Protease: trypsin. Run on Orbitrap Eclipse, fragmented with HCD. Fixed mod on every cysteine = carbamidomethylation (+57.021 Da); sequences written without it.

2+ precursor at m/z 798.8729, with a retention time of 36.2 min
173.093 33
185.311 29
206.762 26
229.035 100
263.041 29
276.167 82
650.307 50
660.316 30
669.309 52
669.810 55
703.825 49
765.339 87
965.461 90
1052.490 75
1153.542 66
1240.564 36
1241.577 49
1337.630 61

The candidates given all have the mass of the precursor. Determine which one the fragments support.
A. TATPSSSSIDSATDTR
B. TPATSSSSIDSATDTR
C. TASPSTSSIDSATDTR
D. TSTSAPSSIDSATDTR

Best fit: C

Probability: 99%
Fragment ions: {"173.093": "b2", "276.167": "y2", "650.307": "y6", "660.316": "y13-H2O++", "669.309": "y13++", "669.810": "y13++ iso1", "703.825": "y14-H2O++", "765.339": "y7", "965.461": "y9", "1052.490": "y10", "1153.542": "y11", "1240.564": "y12", "1241.577": "y12 iso1", "1337.630": "y13"}